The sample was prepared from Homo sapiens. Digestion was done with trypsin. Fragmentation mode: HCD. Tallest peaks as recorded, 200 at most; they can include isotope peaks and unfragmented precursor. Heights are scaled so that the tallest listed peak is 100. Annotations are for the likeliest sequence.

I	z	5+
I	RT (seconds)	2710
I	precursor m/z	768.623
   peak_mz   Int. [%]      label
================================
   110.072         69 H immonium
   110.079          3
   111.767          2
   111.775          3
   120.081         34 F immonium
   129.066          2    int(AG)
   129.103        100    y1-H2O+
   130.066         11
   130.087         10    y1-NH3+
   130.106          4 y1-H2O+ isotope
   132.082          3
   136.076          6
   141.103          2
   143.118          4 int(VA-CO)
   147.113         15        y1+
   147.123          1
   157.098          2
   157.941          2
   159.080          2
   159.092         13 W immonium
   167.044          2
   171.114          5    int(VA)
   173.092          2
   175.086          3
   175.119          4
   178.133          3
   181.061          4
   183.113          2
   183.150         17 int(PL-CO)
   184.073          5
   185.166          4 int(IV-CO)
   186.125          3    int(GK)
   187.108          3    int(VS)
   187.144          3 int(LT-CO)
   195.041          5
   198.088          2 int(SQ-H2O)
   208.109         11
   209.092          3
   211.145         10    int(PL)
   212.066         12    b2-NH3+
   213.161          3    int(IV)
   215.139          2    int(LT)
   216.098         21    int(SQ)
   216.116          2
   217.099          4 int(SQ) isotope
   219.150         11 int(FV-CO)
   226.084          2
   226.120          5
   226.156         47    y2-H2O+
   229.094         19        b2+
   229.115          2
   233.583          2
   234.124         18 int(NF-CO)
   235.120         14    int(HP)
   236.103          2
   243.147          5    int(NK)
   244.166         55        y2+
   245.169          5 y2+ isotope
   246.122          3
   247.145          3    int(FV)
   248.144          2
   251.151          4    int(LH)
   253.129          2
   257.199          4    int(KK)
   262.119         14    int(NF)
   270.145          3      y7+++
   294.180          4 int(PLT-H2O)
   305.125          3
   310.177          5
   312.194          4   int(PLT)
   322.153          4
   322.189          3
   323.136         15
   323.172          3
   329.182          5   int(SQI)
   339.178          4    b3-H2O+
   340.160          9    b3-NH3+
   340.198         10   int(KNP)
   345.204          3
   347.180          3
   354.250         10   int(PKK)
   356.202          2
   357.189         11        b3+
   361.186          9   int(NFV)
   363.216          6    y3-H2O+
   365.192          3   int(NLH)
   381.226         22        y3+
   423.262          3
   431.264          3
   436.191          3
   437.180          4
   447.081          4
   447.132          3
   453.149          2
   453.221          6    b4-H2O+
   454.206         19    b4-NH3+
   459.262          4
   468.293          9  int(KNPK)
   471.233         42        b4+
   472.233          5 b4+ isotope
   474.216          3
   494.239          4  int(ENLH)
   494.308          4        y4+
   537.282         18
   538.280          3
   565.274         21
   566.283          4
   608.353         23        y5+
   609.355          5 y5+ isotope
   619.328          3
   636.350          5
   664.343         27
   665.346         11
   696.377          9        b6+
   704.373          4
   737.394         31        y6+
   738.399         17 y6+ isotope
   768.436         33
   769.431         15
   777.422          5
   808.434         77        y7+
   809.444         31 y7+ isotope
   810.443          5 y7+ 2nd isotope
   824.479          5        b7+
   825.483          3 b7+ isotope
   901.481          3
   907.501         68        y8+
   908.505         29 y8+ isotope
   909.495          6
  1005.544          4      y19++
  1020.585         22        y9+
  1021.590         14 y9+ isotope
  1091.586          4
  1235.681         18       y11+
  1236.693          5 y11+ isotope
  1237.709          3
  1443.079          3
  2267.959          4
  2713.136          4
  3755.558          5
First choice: NNKNPKKPLTLSLHGWAGTGKNFVSQIVAENLHPK at M+1 0.90
Theoretical neutral mass: 3837.0802 Da | Explained intensity: 75% | Cleavages seen: 16 of 34 | Protein: Torsin-1B (TOR1B, O14657) | Residues the ladder does not order: P5-K6, P8-W16, A17-V24, S25-Q26